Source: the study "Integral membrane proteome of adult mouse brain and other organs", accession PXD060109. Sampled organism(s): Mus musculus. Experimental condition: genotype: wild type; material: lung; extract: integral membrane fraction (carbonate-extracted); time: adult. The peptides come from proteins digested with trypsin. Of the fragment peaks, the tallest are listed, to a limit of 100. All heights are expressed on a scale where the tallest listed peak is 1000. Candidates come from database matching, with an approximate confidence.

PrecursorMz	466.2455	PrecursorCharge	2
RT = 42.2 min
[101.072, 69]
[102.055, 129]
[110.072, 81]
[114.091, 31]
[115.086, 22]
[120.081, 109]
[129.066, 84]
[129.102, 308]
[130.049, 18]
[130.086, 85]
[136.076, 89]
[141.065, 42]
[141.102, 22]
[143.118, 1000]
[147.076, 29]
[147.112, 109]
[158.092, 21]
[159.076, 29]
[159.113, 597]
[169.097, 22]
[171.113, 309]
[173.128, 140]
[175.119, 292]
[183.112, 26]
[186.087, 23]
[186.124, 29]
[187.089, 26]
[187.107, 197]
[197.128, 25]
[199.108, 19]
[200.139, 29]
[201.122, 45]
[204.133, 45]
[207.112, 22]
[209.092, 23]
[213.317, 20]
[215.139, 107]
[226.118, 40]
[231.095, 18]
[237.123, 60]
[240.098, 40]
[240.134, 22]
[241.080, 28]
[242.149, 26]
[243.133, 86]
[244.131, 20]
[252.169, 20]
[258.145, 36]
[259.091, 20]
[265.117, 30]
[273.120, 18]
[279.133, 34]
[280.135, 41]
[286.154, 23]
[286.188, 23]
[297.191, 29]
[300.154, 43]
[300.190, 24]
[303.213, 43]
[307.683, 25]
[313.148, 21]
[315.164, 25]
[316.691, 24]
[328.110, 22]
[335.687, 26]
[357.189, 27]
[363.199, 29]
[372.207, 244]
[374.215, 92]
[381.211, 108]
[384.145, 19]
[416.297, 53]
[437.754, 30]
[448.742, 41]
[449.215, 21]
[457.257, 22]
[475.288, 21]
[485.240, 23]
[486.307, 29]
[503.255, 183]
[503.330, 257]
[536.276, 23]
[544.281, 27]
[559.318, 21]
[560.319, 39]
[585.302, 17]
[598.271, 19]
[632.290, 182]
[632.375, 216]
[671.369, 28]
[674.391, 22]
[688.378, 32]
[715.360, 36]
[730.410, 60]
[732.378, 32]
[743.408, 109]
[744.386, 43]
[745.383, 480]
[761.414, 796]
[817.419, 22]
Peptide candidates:
#1 SVLEEAQR: 98%
Chemical formula: C38H66N12O15
Calculated monoisotopic mass: 930.4771 Da
Share of listed intensity explained: 28%
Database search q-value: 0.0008
Precursor neutral mass: 930.476 Da
Residues the ladder does not order: S1-V2, A6-Q7
Identified fragments: 175.119 (y1); 374.215 (y3); 503.255 (y4); 632.290 (y5); 745.383 (y6); 187.107 (b2); 300.190 (b3); 158.092 (y1-NH3); 286.154 (y2-NH3); 357.189 (y3-NH3); 485.240 (y4-H2O); 169.097 (b2-H2O); 159.113 (a2); 101.072 (immonium Q); 102.055 (immonium E)